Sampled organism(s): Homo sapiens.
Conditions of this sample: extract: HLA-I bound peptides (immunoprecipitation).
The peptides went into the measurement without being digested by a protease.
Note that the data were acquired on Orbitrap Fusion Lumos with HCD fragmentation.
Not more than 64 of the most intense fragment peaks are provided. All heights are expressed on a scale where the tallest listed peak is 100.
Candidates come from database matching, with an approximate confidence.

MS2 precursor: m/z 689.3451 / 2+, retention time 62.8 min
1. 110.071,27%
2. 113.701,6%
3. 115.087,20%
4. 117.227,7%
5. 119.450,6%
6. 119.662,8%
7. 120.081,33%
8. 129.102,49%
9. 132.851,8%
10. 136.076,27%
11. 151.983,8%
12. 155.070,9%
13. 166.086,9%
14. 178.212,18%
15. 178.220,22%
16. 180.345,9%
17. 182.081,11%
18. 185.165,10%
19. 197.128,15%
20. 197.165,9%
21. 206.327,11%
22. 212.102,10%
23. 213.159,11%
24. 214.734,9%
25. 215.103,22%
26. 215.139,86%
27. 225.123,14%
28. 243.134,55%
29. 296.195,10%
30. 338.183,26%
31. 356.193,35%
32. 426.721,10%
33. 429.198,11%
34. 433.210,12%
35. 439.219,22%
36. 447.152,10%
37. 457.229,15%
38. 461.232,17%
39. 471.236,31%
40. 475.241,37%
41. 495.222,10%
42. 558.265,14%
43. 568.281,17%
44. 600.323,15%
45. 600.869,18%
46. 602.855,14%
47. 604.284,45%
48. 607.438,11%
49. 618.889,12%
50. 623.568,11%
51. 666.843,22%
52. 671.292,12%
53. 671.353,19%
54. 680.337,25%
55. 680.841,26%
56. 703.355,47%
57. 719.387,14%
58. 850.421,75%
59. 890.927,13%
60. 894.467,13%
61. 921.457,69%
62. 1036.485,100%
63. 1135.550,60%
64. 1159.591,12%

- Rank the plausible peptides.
  ELVDAFVEHRY
How sure: secure

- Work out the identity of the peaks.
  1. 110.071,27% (immonium H)
2. 113.701,6% (?)
3. 115.087,20% (?)
4. 117.227,7% (?)
5. 119.450,6% (?)
6. 119.662,8% (?)
7. 120.081,33% (immonium F)
8. 129.102,49% (?)
9. 132.851,8% (?)
10. 136.076,27% (immonium Y)
11. 151.983,8% (?)
12. 155.070,9% (?)
13. 166.086,9% (?)
14. 178.212,18% (?)
15. 178.220,22% (?)
16. 180.345,9% (?)
17. 182.081,11% (y1)
18. 185.165,10% (int. LV-CO)
19. 197.128,15% (?)
20. 197.165,9% (?)
21. 206.327,11% (?)
22. 212.102,10% (?)
23. 213.159,11% (int. LV)
24. 214.734,9% (?)
25. 215.103,22% (int. VD)
26. 215.139,86% (a2)
27. 225.123,14% (b2-H2O)
28. 243.134,55% (b2)
29. 296.195,10% (?)
30. 338.183,26% (y2)
31. 356.193,35% (?)
32. 426.721,10% (?)
33. 429.198,11% (?)
34. 433.210,12% (int. VDAF)
35. 439.219,22% (b4-H2O)
36. 447.152,10% (?)
37. 457.229,15% (b4)
38. 461.232,17% (y7++)
39. 471.236,31% (?)
40. 475.241,37% (y3)
41. 495.222,10% (?)
42. 558.265,14% (?)
43. 568.281,17% (y9++)
44. 600.323,15% (?)
45. 600.869,18% (?)
46. 602.855,14% (?)
47. 604.284,45% (y4)
48. 607.438,11% (?)
49. 618.889,12% (?)
50. 623.568,11% (?)
51. 666.843,22% (?)
52. 671.292,12% (?)
53. 671.353,19% (?)
54. 680.337,25% (prec-H2O++)
55. 680.841,26% (prec-H2O++ M+1)
56. 703.355,47% (y5)
57. 719.387,14% (?)
58. 850.421,75% (y6)
59. 890.927,13% (?)
60. 894.467,13% (?)
61. 921.457,69% (y7)
62. 1036.485,100% (y8)
63. 1135.550,60% (y9)
64. 1159.591,12% (?)

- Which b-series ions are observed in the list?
  b2 and b4.

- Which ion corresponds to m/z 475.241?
  The signal at m/z 475.241 is annotated y3: the last 3 residues (HRY), charge 1+.

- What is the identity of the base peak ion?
  At m/z 1036.485: y8, corresponding to the last 8 residues (DAFVEHRY), charge 1+.